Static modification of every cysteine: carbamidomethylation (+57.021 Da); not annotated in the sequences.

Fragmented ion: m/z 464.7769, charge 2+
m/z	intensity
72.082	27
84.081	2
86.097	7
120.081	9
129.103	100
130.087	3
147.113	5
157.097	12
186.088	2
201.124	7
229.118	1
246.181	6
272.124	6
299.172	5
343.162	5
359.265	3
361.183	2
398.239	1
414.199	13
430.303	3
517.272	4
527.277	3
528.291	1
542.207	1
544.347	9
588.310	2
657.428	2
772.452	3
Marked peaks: 147.113 y1+ +K, 246.181 y2+ +V, 359.265 y3+ +I, 430.303 y4+ +A, 544.347 y5+ +N, 657.428 y6+ +I, 772.452 y7+ +D, 157.097 b2+ +GV, 272.124 b3+ +D, 130.087 y1-NH3+, 129.103 a2+, 186.088 int(NA), 201.124 int(DI-CO), 229.118 int(DI), 299.172 int(INA), 343.162 int(DIN), 398.239 int(NAIV), 414.199 int(DINA), 72.082 imm(V), 84.081 imm(K-NH3), 86.097 imm(L/I)
Call: GVDINAIVK
Certainty: firm
Not ruled out: -
Modifications: none | Formula: C41H73N11O13 | Theoretical neutral mass: 927.5389 Da | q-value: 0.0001 | Neutral mass: 927.539 Da

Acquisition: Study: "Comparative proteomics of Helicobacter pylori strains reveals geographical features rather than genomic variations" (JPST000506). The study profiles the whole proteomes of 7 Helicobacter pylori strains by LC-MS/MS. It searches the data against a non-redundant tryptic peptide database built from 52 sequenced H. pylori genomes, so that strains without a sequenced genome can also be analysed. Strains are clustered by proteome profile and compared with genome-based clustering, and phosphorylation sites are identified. Conditions of this sample: organism: Helicobacter pylori. Proteins were subjected to digestion with trypsin.